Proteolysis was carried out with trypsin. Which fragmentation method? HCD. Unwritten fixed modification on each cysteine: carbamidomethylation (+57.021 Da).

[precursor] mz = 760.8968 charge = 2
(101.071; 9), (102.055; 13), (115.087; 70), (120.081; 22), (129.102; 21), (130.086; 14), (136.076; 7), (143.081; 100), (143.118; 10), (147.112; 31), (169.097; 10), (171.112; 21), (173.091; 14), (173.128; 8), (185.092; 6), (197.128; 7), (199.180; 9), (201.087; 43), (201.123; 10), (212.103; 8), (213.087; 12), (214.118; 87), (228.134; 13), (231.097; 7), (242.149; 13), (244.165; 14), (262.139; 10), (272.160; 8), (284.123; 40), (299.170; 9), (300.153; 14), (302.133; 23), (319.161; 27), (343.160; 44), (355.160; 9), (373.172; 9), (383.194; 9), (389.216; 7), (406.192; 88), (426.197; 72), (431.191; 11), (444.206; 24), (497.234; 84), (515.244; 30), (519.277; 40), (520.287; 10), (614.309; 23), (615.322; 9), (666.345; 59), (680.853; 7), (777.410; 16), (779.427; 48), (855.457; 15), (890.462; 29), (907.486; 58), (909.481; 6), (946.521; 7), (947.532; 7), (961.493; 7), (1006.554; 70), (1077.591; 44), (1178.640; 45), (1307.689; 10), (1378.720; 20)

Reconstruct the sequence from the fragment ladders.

Neutral precursor mass: 1519.779 Da, from m/z 760.8968 at charge 2+.

y series read C-terminus first; origin at water plus a proton (19.018):
y1 147.112: +128.094 = K
y2 262.139: +115.027 = D
y3 319.161: +57.022 = G
y4 406.192: +87.031 = S
y5 519.277: +113.085 = L/I
y6 666.345: +147.068 = F
y7 779.427: +113.082 = L/I
y8 907.486: +128.059 = Q
y9 1006.554: +99.068 = V
y10 1077.591: +71.037 = A
y11 1178.640: +101.049 = T
y12 1307.689: +129.049 = E
y13 1378.720: +71.031 = A
From the final y ion to the whole peptide (MH+): 142.07 = a mass that would fit A + A

b ladder from the N-terminus, baseline proton = 1.007:
b ion 143.081: +142.074 = a mass that would fit A + A
b ion 214.118: +71.037 = A
b ion 343.160: +129.042 = E
b ion 444.206: +101.046 = T
b ion 515.244: +71.038 = A
b ion 614.309: +99.065 = V
b ion 855.457: +241.148 = perhaps L/I + Q (order unknown)

Combined: (142.074 Da)AETAVQLFLSGDK. These steps give only the mass of each gap. Each L may be isoleucine.

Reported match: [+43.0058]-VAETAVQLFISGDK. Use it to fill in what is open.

Gap 142.074 -> [+43.0058]-V (142.074)
The peptide's calculated mass is 1519.788 Da.

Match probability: 0.99
Fragment ions:
- y1, 147.112
- y2, 262.139
- y3, 319.161
- y4, 406.192
- y5, 519.277
- y6, 666.345
- y7, 779.427
- y8, 907.486
- y9, 1006.554
- y10, 1077.591
- y11, 1178.640
- y12, 1307.689
- y13, 1378.720
- b1, 143.081
- b2, 214.118
- b3, 343.160
- b4, 444.206
- b5, 515.244
- b6, 614.309
- b8, 855.457
- y1-18, 129.102
- y1-17, 130.086
- y3-17, 302.133
- y8-17, 890.462
- y13-18(2+), 680.853
- b4-18, 426.197
- b5-18, 497.234
- a1, 115.087
- AV-28 internal, 143.118
- AV internal, 171.112
- TA internal, 173.091
- IS-28 internal, 173.128
- AE internal, 201.087
- IS internal, 201.123
- ET-18 internal, 213.087
- VQ internal, 228.134
- ET internal, 231.097
- QL internal, 242.149
- TAV internal, 272.160
- AVQ internal, 299.170
- AETA internal, 373.172
- QLF internal, 389.216
- Imm-Q, 101.071
- Imm-E, 102.055
- Imm-F, 120.081